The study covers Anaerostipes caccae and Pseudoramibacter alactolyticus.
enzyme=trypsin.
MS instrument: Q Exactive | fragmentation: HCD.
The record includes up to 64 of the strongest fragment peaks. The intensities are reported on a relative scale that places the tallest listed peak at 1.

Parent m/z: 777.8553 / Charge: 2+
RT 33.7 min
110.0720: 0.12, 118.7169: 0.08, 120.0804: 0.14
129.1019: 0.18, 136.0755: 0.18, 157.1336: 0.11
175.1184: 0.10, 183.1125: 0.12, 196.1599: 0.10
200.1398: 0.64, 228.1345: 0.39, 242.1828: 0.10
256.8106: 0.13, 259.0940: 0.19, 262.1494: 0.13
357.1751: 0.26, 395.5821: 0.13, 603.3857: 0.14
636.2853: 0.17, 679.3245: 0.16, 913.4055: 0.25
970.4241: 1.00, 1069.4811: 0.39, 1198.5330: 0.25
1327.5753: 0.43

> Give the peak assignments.
175.1184,y1+ +R
913.4055,y7+
970.4241,y8+ +G
1069.4811,y9+ +V
1198.5330,y10+ +E
1327.5753,y11+ +E
228.1345,b2+ +NI
357.1751,b3+ +E
200.1398,a2+
259.0940,EE internal
120.0804,imm F

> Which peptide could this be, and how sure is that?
{"NIEEVGSC(cam)NVMFR": "99%"}

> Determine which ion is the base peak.
m/z 970.4241 is assigned as y8+, that is, the last 8 residues (GSCNVMFR), charge 1+.

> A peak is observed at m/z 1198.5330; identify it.
m/z 1198.5330 = y10+; the last 10 residues (EVGSCNVMFR), charge 1+.